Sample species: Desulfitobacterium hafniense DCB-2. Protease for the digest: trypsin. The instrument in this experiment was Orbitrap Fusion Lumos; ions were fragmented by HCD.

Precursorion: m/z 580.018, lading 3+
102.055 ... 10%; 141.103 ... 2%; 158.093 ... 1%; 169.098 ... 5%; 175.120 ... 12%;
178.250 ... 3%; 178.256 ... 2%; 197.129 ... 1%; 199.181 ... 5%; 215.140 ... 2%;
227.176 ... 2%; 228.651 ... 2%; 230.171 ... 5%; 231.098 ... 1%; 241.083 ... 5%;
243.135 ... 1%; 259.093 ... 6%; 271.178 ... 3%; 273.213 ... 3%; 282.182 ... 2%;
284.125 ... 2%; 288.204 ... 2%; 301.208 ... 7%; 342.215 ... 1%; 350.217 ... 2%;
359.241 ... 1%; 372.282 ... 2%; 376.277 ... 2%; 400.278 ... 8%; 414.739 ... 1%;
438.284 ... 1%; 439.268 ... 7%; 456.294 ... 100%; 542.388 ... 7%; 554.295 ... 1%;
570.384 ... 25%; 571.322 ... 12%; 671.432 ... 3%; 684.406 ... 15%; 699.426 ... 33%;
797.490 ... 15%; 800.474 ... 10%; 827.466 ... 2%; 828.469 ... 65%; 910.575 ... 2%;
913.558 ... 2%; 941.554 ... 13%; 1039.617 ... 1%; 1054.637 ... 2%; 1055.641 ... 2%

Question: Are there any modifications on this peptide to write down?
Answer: The answer is yes: a TMT 6/10/11-plex tag on the N-terminus.

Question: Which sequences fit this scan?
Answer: (tmt)-AVGIEEILLDPALR - near certain

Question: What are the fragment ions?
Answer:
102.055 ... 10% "immonium E"; 141.103 ... 2% "PA-28 internal"; 158.093 ... 1% "y1-17"; 169.098 ... 5% "PA internal"; 175.120 ... 12% "y1";
178.250 ... 3% "?"; 178.256 ... 2% "?"; 197.129 ... 1% "?"; 199.181 ... 5% "IL-28 internal"; 215.140 ... 2% "IE-28 internal";
227.176 ... 2% "IL internal"; 228.651 ... 2% "y4^2"; 230.171 ... 5% "cleaved tag"; 231.098 ... 1% "EE-28 internal"; 241.083 ... 5% "EE-18 internal";
243.135 ... 1% "IE internal"; 259.093 ... 6% "EE internal"; 271.178 ... 3% "y2-17"; 273.213 ... 3% "a1"; 282.182 ... 2% "PAL internal";
284.125 ... 2% "DPA internal"; 288.204 ... 2% "y2"; 301.208 ... 7% "b1"; 342.215 ... 1% "y3-17"; 350.217 ... 2% "?";
359.241 ... 1% "y3"; 372.282 ... 2% "a2"; 376.277 ... 2% "?"; 400.278 ... 8% "b2"; 414.739 ... 1% "?";
438.284 ... 1% "y4-18"; 439.268 ... 7% "y4-17"; 456.294 ... 100% "y4"; 542.388 ... 7% "a4"; 554.295 ... 1% "y5-17";
570.384 ... 25% "b4"; 571.322 ... 12% "y5"; 671.432 ... 3% "a5"; 684.406 ... 15% "y6"; 699.426 ... 33% "b5";
797.490 ... 15% "y7"; 800.474 ... 10% "a6"; 827.466 ... 2% "?"; 828.469 ... 65% "b6"; 910.575 ... 2% "y8";
913.558 ... 2% "a7"; 941.554 ... 13% "b7"; 1039.617 ... 1% "y9"; 1054.637 ... 2% "b8"; 1055.641 ... 2% "b8 isotope"

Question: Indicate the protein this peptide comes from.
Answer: Phosphoglycerate mutase (Dhaf_2989, B8FYT9), residues 69 to 82.

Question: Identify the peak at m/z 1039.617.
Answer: Identity of m/z 1039.617: y9 - the last 9 residues (EILLDPALR), charge 1+.

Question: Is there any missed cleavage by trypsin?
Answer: No.

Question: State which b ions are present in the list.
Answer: b1, b2, b4, b5, b6, b7 and b8.